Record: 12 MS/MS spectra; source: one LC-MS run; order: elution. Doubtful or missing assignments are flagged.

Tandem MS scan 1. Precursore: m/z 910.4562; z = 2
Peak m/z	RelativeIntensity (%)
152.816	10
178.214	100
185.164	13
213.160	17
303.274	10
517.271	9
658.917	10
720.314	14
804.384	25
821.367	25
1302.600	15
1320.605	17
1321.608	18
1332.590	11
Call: VISSIEQK(+114.04)TSADGNEK
Est. probability: 90%
Assignments: a2 at 185.164 | b2 at 213.160 | y7 at 720.314 | y14++ at 804.384 | y8 at 821.367 | y11-H2O at 1302.600 | y11 at 1320.605 | y11 isotope at 1321.608

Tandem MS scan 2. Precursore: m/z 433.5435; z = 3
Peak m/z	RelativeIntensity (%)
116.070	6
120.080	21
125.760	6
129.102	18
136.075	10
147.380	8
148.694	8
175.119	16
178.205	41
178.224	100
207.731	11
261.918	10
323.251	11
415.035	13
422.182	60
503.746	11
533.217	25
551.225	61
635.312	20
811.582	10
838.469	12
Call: TK(+114.04)GFSLESC(+57.02)R
Est. probability: 90%
Assignments: F immonium at 120.080 | y1 at 175.119 | y3 at 422.182 | y4-H2O at 533.217 | y4 at 551.225 | b5 at 635.312

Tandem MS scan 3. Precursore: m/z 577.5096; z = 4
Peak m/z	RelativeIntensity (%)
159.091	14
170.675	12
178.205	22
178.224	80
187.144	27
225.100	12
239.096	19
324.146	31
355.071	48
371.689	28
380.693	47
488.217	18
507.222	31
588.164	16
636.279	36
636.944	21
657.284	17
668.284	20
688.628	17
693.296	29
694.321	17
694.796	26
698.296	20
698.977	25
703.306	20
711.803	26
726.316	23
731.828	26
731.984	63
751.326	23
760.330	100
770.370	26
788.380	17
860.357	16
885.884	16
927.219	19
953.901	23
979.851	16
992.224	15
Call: LTWHSYPSEDDDKKDDK(+114.04)N
Est. probability: 40%
Close rivals: LTWHSYPSEDDDK(+114.04)KDDKN [25%]; LTWHSYPSEDDDKK(+114.04)DDKN [25%]
The peaks do not settle the modification site.
Assignments, taking the likeliest candidate: W immonium at 159.091 | a2 at 187.144 | internal HS at 225.100 | internal WH at 324.146 | y12+++ at 507.222 | y15+++ at 636.279 | b11-H2O++ at 657.284 | y10++ at 668.284 | y16+++ at 698.296 | y11++ at 711.803 | y17+++ at 731.984 | y12-H2O++ at 751.326 | y12++ at 760.330 | b6-H2O at 770.370 | b6 at 788.380 | y15++ at 953.901

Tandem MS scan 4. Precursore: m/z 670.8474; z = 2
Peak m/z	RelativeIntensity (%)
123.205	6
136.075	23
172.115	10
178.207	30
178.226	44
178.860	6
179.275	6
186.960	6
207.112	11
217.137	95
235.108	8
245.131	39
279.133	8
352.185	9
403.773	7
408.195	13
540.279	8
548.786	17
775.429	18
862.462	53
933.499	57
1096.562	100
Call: MIYASSK(+114.04)DAIK
Est. probability: 60%
Close rivals: MIYASSKDAIK(+114.04) [30%]
The peaks do not settle the modification site.
Assignments, taking the likeliest candidate: Y immonium at 136.075 | internal YA-CO at 207.112 | a2 at 217.137 | internal YA at 235.108 | b2 at 245.131 | b3 at 408.195 | y9++ at 548.786 | y6 at 775.429 | y7 at 862.462 | y8 at 933.499 | y9 at 1096.562

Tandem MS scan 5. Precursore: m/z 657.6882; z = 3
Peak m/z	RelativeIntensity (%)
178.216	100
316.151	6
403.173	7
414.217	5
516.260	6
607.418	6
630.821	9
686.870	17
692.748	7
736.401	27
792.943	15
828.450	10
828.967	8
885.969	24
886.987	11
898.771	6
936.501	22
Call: VTDAIVLLDREQGGK(+114.04)DK
Est. probability: 65%
Close rivals: VTDAIVLLDREQGGKDK(+114.04) [25%]
The peaks do not settle the modification site.
Assignments, taking the likeliest candidate: b3 at 316.151 | y8++ at 516.260 | y11++ at 686.870 | y12++ at 736.401 | y13++ at 792.943 | y14++ at 828.450 | y15++ at 885.969 | y16++ at 936.501

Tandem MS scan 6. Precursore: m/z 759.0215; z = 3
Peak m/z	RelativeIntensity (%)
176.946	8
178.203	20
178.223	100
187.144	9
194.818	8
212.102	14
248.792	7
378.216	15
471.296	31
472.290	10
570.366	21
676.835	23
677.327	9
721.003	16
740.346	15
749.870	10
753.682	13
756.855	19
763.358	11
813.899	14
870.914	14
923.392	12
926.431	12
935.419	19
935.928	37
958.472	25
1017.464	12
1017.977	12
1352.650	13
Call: K(+114.04)YEDIC(+57.02)PSTHNMDVPNIK
Est. probability: 90%
Assignments: a2 at 378.216 | y4 at 471.296 | y5 at 570.366 | y12++ at 676.835 | y13++ at 756.855 | b5 at 763.358 | y15++ at 870.914 | b6 at 923.392 | y16-H2O++ at 926.431 | y16++ at 935.419 | y16++ isotope at 935.928 | y12 at 1352.650

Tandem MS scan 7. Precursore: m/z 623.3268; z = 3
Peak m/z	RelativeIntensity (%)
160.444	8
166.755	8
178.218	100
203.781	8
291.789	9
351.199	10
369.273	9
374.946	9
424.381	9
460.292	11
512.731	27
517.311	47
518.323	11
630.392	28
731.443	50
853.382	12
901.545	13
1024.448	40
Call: DREGFFTNGLTLGAK(+114.04)K
Est. probability: 85%
Close rivals: DREGFFTNGLTLGAKK(+114.04) [5%]
The peaks do not settle the modification site.
Assignments, taking the likeliest candidate: y3 at 460.292 | b9++ at 512.731 | y4 at 517.311 | y5 at 630.392 | y6 at 731.443 | b7 at 853.382 | y8 at 901.545 | b9 at 1024.448

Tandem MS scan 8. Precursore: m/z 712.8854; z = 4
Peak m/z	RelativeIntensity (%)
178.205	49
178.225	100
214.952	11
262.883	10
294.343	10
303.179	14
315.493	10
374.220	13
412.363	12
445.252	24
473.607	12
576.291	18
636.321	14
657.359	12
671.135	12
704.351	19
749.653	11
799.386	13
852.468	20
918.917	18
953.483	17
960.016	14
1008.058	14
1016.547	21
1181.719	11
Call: SVLVK(+114.04)QTIAHQQQQLTNLQMAAQR
Est. probability: 90%
Assignments: y2 at 303.179 | y3 at 374.220 | y4 at 445.252 | y5 at 576.291 | y6 at 704.351 | b14++ at 852.468 | b17++ at 1016.547

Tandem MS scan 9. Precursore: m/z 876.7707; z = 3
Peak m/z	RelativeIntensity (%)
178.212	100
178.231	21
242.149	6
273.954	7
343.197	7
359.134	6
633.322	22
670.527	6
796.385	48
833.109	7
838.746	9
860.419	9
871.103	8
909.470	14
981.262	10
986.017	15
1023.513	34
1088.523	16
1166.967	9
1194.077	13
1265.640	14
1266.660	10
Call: LQTMKEELDFQK(+114.04)NIYSEELR
Est. probability: 90%
Assignments: b2 at 242.149 | b3 at 343.197 | y5 at 633.322 | y6 at 796.385 | b7 at 860.419 | precursor-NH3+++ at 871.103 | y7 at 909.470 | y8 at 1023.513 | b9 at 1088.523 | y18++ at 1194.077 | y9 at 1265.640

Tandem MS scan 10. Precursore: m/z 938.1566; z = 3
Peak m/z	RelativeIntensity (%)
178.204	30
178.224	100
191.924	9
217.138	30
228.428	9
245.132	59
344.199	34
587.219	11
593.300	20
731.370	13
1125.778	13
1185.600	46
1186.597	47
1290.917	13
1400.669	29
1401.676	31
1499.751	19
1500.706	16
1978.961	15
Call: IMVVGSTINDVLAVNTPK(+114.04)DAAQQDAK
Est. probability: 60%
Assignments: a2 at 217.138 | b2 at 245.132 | b3 at 344.199 | y10++ at 593.300 | y7 at 731.370 | y10 at 1185.600 | y10 isotope at 1186.597 | y12 at 1400.669 | y12 isotope at 1401.676 | y13 at 1499.751

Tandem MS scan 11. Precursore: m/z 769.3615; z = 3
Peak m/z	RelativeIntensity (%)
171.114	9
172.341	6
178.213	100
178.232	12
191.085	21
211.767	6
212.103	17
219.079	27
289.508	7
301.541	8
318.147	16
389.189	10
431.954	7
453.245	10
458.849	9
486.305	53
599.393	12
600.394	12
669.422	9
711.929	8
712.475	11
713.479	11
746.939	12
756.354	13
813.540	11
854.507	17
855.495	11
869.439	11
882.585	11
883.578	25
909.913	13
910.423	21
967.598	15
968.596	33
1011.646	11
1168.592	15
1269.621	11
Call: SMVAVMDSDTTGK(+114.04)LGFEEFK
Est. probability: 90%
Assignments: a2 at 191.085 | b2 at 219.079 | b3 at 318.147 | y6 at 756.354 | y7 at 869.439 | y15++ at 909.913 | y15++ isotope at 910.423 | y9 at 1168.592

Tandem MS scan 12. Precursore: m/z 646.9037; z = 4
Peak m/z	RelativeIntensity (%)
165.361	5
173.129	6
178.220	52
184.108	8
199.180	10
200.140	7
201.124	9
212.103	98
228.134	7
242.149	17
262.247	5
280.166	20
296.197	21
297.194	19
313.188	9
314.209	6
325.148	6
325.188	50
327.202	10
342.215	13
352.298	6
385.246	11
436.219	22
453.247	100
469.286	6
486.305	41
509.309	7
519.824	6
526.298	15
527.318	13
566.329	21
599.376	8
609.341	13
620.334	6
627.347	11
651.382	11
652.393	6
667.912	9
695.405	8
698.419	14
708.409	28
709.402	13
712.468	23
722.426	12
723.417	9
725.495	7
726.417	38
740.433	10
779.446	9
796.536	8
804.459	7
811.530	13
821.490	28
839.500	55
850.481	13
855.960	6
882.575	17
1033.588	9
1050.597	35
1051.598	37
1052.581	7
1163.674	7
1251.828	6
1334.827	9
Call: LLGKVTIAQGGVLPNIQAVLLPKK(+114.04)
Est. probability: 55%
Close rivals: LLGKVTIAQGGVLPNIQAVLLPK(+114.04)K [35%]
The peaks do not settle the modification site.
Assignments, taking the likeliest candidate: a2 at 199.180 | y3-NH3 at 469.286 | y3 at 486.305 | b11++ at 519.824 | y4 at 599.376 | y11++ at 667.912 | y5 at 712.468 | b15-H2O++ at 722.426 | b7 at 725.495 | b8 at 796.536 | y6 at 811.530 | y7 at 882.575 | y11 at 1334.827

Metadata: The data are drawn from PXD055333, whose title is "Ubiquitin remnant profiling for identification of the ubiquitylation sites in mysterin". Taxon: Homo sapiens. Sample conditions: strain: HEK293T; material: cells; extract: K-ε-GG ubiquitin remnant peptide enrichment. Protein digestion was performed with trypsin. Acquisition details: instrument Orbitrap Fusion Lumos, fragmentation HCD.